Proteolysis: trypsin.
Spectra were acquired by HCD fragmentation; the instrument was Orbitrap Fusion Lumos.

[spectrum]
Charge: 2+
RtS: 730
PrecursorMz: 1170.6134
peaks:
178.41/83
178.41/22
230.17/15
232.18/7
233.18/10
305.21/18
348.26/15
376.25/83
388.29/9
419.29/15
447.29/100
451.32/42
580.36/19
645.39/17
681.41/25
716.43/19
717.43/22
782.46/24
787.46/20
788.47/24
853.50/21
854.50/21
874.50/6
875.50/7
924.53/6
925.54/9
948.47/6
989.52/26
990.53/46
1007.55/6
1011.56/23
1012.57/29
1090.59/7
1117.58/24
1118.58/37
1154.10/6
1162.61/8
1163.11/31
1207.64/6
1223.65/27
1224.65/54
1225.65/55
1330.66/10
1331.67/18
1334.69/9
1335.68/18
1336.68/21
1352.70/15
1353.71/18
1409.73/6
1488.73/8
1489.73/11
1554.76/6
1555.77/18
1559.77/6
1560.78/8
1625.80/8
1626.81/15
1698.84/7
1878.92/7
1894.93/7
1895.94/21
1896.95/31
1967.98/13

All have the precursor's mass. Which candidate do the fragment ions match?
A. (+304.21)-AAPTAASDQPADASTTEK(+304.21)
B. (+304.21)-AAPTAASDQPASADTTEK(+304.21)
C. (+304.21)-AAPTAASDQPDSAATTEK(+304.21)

C, that is, (+304.21)-AAPTAASDQPDSAATTEK(+304.21).

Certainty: high
Labelled peaks: intact tag (305.21) | a1 (348.26) | b1 (376.25) | a2 (419.29) | b2 (447.29) | y1 (451.32) | y2 (580.36) | b4 (645.39) | y3 (681.41) | b5 (716.43) | y4 (782.46) | b6 (787.46) | y5 (853.50) | y5 isotope (854.50) | b7 (874.50) | b7 isotope (875.50) | y6 (924.53) | b8 (989.52) | y7 (1011.56) | y7 isotope (1012.57) | b9 (1117.58) | y9 (1223.65) | y10-17 (1334.69)